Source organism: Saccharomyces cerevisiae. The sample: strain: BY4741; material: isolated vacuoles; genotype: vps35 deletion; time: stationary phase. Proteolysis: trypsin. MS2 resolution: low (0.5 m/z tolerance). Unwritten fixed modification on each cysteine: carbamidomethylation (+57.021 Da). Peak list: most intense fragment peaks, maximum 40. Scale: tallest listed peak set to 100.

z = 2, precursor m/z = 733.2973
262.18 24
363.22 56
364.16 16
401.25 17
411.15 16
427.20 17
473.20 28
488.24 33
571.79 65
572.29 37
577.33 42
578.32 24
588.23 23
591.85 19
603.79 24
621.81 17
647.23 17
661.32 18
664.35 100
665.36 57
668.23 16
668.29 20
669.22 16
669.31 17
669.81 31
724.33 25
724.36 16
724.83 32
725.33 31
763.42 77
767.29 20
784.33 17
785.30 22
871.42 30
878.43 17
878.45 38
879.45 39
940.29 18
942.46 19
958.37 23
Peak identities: 262.18 = y2; 363.22 = y3; 577.33 = y5; 664.35 = y6; 763.42 = y7; 878.45 = y8; 473.20 = b5; 588.23 = b6; 647.23 = y6-NH3; 784.33 = b8-H2O; 785.30 = b8-NH3; 724.33 = prec-H2O²⁺; 364.16 = y3 isotope; 665.36 = y6 isotope
Putative peptide: GADNDDDVSDVTDK
Certainty: 0.99
PTMs: none
Elemental formula: C56H88N16O30
Explained intensity: 46%
Neutral mass: 1464.580 Da
Cleavage: one end was not made by the enzyme
Order not shown by the fragments: G1-D5, D10-V11, D13-K14